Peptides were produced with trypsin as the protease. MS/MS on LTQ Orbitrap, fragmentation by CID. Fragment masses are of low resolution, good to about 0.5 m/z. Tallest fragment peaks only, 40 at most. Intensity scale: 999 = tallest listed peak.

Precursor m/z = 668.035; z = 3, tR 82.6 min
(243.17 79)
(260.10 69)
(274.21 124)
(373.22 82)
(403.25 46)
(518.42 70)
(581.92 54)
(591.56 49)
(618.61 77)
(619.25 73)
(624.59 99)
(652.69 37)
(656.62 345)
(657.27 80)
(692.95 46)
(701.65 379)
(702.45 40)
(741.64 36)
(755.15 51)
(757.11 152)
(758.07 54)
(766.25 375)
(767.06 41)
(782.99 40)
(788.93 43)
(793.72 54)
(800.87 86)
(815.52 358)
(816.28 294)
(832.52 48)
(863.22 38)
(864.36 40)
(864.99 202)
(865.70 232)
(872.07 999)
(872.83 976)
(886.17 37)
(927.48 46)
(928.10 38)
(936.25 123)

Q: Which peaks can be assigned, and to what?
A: b2-NH3+ at 243.17 | b2+ at 260.10 | y2+ at 274.21 | b3+ at 373.22 | y3+ at 403.25 | y15+++ at 624.59 | y11++ at 701.65 | y12-H2O++ at 757.11 | y12++ at 766.25 | b13++ at 800.87 | y13++ at 815.52 | b14++ at 864.99 | y14++ at 872.07 | y15++ at 936.25

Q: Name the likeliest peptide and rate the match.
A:
- MQLVEPLRELFKDEVR - 0.99

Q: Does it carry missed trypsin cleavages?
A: No cut occurred after R8 and K12, so the count is 2.

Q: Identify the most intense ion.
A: m/z 872.07 is labelled y14++, which refers to the last 14 residues (LVEPLRELFKDEVR), charge 2+.